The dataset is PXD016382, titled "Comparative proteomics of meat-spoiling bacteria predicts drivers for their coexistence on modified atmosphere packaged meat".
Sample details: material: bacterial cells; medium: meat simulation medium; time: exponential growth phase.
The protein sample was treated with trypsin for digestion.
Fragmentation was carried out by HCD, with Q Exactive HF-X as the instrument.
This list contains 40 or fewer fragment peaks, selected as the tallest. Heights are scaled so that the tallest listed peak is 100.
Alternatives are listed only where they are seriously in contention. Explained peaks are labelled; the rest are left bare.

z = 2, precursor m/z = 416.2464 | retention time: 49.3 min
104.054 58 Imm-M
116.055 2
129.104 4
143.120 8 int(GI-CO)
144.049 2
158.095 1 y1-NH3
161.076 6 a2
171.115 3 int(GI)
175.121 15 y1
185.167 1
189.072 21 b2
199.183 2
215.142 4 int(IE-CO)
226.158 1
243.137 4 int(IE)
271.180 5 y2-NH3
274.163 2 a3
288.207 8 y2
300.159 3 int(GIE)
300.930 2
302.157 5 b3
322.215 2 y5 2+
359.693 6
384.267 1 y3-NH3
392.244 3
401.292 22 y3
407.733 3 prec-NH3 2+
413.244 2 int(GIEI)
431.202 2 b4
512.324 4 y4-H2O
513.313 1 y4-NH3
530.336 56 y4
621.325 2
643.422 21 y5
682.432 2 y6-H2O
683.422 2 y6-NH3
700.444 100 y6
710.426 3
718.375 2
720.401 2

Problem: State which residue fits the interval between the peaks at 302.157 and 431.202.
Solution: A residue mass of 129.043, that of glutamate (E), matches the observed gap of 129.045.

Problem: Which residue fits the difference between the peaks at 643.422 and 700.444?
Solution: The gap comes to 57.022. The residue that fits is glycine (G), residue mass 57.021.

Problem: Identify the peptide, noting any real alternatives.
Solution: MGIEILR, near certain

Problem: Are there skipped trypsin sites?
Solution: None present.